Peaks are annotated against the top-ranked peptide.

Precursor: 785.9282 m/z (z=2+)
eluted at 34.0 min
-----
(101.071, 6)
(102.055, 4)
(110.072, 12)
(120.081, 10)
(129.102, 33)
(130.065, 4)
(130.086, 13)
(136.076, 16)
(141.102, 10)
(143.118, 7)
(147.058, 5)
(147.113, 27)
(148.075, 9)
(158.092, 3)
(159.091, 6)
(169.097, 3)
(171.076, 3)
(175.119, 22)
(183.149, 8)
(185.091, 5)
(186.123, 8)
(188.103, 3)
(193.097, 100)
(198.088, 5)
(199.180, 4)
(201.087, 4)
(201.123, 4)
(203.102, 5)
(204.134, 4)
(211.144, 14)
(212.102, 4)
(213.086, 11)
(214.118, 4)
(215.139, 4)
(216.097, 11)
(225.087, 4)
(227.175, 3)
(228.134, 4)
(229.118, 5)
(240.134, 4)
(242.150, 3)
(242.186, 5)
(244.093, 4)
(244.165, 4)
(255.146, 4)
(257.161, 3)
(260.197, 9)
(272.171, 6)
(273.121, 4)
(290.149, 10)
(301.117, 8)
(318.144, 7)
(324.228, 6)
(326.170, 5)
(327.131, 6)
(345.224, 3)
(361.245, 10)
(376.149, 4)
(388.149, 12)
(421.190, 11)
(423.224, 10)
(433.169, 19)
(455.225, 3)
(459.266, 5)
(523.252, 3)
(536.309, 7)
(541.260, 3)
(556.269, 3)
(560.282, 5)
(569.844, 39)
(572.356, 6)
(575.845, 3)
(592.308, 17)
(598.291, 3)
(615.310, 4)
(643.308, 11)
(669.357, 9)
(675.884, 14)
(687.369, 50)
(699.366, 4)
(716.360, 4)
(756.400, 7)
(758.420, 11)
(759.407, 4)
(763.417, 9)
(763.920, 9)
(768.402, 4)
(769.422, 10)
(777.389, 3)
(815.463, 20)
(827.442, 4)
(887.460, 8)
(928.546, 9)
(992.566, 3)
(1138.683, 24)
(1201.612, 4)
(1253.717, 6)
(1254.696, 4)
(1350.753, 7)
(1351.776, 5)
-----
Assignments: y1 +K 147.113, y2 +I 260.197, y3 +T 361.245, y6 +PND 687.369, y7 +K 815.463, y8 +I 928.546, y10 +PL 1138.683, y10²⁺ 569.844, y11 +D 1253.717, y12 +P 1350.753, y12²⁺ 675.884, b2 +(+57.02)-YP 318.144, b3 +D 433.169, b5 +PL 643.308, y1-H2O 129.102, y1-NH3 130.086, y2-H2O 242.186, y6-H2O 669.357, a1 193.097, a2 290.149, a5 615.310, int(PL-CO) 183.149, int(PD-CO) 185.091, int(LI-CO) 199.180, int(PL) 211.144, int(PN) 212.102, int(PD) 213.086, int(TI) 215.139, int(LI) 227.175, int(PLI) 324.228, int(DPL) 326.170, int(PND) 327.131, int(PDPL) 423.224, int(KPND) 455.225, int(PDPLI) 536.309, int(PNDTI) 541.260, immonium Y 136.076
ID: (+57.02)-YPDPLIKPNDTIK
Match probability: 0.90
Formula: C72H115N17O22 | Explained intensity: 59% | Precursor neutral mass: 1569.842 Da | Order not fixed by the main ion series: P4-L5, P8-D10

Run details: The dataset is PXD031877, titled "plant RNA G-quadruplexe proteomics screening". The sample was obtained from Arabidopsis thaliana. Experimental condition: material: 7-day-old seedling lysate. Cleavage enzyme: trypsin. Spectra from Q Exactive HF-X.